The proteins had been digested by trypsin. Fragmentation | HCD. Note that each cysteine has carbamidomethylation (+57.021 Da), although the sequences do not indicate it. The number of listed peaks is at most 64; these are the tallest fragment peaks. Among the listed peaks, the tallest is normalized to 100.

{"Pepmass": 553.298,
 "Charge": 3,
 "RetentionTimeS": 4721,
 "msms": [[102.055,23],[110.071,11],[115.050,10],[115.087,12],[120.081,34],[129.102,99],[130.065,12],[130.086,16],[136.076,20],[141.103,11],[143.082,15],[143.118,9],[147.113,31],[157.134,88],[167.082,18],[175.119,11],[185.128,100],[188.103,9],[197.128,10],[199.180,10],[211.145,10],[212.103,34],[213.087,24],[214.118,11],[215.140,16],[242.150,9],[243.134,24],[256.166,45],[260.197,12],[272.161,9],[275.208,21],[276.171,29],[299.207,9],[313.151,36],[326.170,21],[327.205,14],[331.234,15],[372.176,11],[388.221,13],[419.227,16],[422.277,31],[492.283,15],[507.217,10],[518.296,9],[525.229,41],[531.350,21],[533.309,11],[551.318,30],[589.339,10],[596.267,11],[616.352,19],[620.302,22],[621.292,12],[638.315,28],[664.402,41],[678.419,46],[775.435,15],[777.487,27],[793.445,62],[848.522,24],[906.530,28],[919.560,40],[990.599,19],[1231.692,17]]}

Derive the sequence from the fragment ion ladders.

The precursor appears at m/z 553.298 with charge 3+; its neutral mass is 1656.872 Da.

Take water plus a proton (19.018) as the start and read the y series from the C-terminus:
y1 147.113: +128.095 = K
y2 275.208: +128.095 = K
y3 422.277: +147.069 = F
y4 551.318: +129.041 = E
y5 664.402: +113.084 = L/I
y6 793.445: +129.043 = E
y7 906.530: +113.085 = L/I
y? 1231.692: +325.162 = an unread stretch
Step from the last y ion to MH+: 426.19 = an unread stretch

Take a proton (1.007) as the start and read the b series from the N-terminus:
b? 115.050: +114.043 = possibly N, or G + G
b? 212.103: +97.053 = P

Joining the ladders at b 212.103 and y 1231.692: 215.09 = possibly N + T, or Q + S

Combined: (114.043 Da)P(215.09 Da)(325.162 Da)LELEFKK. These steps give only the mass of each gap. L stands for leucine or isoleucine, which have the same mass.

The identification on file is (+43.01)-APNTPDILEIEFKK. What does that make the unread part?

- (+43.01)-A: calculated 114.043, observed 114.043
- NT: calculated 215.091, observed 215.09
- PDI: calculated 325.164, observed 325.162
The peptide's calculated mass is 1656.872 Da.

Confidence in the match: 99%
Peak assignments:
y1-H2O 129.10
y6 793.45
y5 664.40
internal PNTPD 525.23
internal PNT 313.15
immonium F 120.08
b2 212.10
y1 147.11
y3 422.28
y4 551.32
y7 906.53
internal PNTPDI 638.32
immonium E 102.06
y2 275.21
internal PDI 326.17
y10++ 616.35
y10 1231.69
y1-NH3 130.09
y6-H2O 775.44
y6-H2O++ 388.22
y4-H2O 533.31
internal EIE 372.18
b5-NH3 507.22
b1 115.05
internal IEFK 518.30